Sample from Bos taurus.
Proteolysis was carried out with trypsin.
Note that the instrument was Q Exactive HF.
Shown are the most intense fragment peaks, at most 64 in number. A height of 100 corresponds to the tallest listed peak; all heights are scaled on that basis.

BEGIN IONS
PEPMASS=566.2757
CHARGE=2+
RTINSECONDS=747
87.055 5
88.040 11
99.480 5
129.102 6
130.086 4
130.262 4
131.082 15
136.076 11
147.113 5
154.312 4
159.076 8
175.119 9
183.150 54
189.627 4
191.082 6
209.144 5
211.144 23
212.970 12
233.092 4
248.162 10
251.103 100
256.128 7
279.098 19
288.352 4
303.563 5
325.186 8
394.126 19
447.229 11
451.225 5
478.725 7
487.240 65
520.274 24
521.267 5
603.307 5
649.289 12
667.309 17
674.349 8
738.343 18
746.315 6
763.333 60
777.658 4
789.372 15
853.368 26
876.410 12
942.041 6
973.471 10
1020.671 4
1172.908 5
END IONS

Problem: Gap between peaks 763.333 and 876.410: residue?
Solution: With a residue mass of 113.084, leucine or isoleucine (L/I) matches the gap of 113.077.

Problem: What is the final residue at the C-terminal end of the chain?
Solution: R, arginine.

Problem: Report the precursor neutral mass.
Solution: 1130.537 Da [(m/z − 1.00728) × 2].

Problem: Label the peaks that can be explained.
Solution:
  87.055 imm(N)
  88.040 imm(D)
  131.082 a2
  159.076 b2
  175.119 y1
  256.128 b3
  325.186 internal PIN
  447.229 y4
  478.725 y9-NH3++
  487.240 y9++
  649.289 y6
  667.309 b7-H2O
  746.315 y7-NH3
  763.333 y7
  876.410 y8
  973.471 y9

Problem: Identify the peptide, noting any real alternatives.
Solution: SAPINSDSQGR 99%
Likely also present: DYDAM[Oxidation]GSQTK (2+), giving y1 147.113, y2 248.162, b2 279.098, b3 394.126, y5 520.274, y7 738.343, y8 853.368